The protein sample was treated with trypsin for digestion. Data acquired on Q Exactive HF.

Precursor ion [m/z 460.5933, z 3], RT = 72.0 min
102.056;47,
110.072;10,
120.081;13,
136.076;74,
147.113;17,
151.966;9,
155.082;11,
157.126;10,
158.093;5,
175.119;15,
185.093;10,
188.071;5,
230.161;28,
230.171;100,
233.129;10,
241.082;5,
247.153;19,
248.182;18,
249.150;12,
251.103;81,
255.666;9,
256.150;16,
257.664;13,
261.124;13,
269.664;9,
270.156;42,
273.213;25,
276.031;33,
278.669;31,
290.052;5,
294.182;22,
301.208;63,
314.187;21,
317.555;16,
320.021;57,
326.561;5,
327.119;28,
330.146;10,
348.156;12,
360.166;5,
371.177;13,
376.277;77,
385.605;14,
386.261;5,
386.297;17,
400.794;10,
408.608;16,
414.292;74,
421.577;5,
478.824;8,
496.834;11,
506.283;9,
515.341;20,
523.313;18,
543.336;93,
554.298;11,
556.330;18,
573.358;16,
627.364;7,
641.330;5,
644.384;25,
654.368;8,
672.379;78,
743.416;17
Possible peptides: {"[+229.1629]-ALEEANM[+15.9949]K[+229.1629]": "secure"}
Modifications: a TMT 6/10/11-plex tag on the N-terminus, oxidation on M7 and a TMT 6/10/11-plex tag on K8
Chemical formula: C53[13C]8H104N12[15N]2O19S
Error: +3.5 ppm
Bonds covered: 7 of 7
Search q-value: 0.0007
Measured neutral mass: 1378.758 Da
Order not fixed by the main ion series: none
Assigned peaks: y1+ at 376.28 | y2+ at 523.31 | b1+ at 301.21 | b2+ at 414.29 | b3+ at 543.34 | b4+ at 672.38 | b5+ at 743.42 | y2-NH3+ at 506.28 | y3-CH4SO+ at 573.36 | b4-H2O+ at 654.37 | a1+ at 273.21 | a2+ at 386.30 | a3+ at 515.34 | a4+ at 644.38 | immonium E at 102.06 | whole tag at 230.17